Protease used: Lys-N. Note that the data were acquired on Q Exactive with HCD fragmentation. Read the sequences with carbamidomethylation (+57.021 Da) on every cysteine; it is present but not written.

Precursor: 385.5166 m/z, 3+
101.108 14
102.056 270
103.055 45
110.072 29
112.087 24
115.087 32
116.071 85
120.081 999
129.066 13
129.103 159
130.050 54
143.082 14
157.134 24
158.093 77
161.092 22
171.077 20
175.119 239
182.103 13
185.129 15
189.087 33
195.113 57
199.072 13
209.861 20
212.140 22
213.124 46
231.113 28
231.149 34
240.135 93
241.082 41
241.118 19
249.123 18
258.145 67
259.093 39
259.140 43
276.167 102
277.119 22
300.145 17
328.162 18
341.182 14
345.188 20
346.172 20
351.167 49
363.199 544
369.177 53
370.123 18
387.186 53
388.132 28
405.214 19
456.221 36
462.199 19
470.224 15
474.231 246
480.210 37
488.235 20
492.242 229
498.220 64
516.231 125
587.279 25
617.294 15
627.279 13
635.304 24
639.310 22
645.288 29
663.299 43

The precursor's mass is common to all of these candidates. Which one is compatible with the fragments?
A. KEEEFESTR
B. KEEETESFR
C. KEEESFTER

Result: A, KEEEFESTR. Counting the matched b and y ions gives 10 for A, 5 for B and 6 for C.

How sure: 99%
Annotation: 101.108 (a1), 102.056 (imm E), 112.087 (imm R-NH3), 120.081 (imm F), 158.093 (y1-NH3), 161.092 (internal ST-CO), 171.077 (internal ST-H2O), 175.119 (y1), 182.103 (y3 2+), 189.087 (internal ST), 240.135 (b2-H2O), 241.082 (internal EE-H2O), 241.118 (b2-NH3), 249.123 (internal EF-CO), 258.145 (b2), 259.093 (internal EE), 259.140 (y2-NH3), 276.167 (y2), 277.119 (internal EF), 345.188 (y3-H2O), 346.172 (y3-NH3), 363.199 (y3), 369.177 (b3-H2O), 370.123 (internal EEE-H2O), 387.186 (b3), 388.132 (internal EEE), 474.231 (y4-H2O), 488.235 (a4), 492.242 (y4), 498.220 (b4-H2O), 516.231 (b4), 635.304 (a5), 639.310 (y5), 645.288 (b5-H2O), 663.299 (b5)